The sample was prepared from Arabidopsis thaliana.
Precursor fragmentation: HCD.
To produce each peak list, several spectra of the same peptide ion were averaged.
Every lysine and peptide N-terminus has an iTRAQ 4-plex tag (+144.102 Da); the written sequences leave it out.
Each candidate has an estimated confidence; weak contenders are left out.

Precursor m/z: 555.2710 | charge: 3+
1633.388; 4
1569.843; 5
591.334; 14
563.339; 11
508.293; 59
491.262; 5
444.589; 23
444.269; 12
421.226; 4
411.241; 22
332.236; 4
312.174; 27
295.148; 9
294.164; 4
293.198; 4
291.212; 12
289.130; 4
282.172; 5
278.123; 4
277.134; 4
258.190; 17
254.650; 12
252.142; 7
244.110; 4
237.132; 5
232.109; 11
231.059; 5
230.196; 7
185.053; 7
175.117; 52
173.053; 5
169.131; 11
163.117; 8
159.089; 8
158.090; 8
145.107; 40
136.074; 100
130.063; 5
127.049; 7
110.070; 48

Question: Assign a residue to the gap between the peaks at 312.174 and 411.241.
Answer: Taking the difference yields 99.067, in agreement with valine (V), residue mass 99.068.

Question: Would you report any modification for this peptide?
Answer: No, none.

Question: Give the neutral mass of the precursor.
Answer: 1662.791 Da, obtained as 3 × (m/z − 1.00728).

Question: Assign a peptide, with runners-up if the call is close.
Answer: {"IWFYGDDDPVHR": "99%"}

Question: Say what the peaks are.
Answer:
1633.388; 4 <?>
1569.843; 5 <?>
591.334; 14 <b3>
563.339; 11 <a3>
508.293; 59 <y4>
491.262; 5 <y4-NH3>
444.589; 23 <?>
444.269; 12 <b2>
421.226; 4 <?>
411.241; 22 <y3>
332.236; 4 <?>
312.174; 27 <y2>
295.148; 9 <y2-NH3>
294.164; 4 <y2-H2O>
293.198; 4 <?>
291.212; 12 <?>
289.130; 4 <?>
282.172; 5 <?>
278.123; 4 <?>
277.134; 4 <?>
258.190; 17 <b1>
254.650; 12 <y4++>
252.142; 7 <?>
244.110; 4 <?>
237.132; 5 <int(VH)>
232.109; 11 <?>
231.059; 5 <int(DD)>
230.196; 7 <a1>
185.053; 7 <?>
175.117; 52 <y1>
173.053; 5 <int(GD)>
169.131; 11 <?>
163.117; 8 <?>
159.089; 8 <W immonium>
158.090; 8 <y1-NH3>
145.107; 40 <cleaved tag>
136.074; 100 <Y immonium>
130.063; 5 <?>
127.049; 7 <?>
110.070; 48 <H immonium>

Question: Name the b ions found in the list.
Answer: b1, b2 and b3.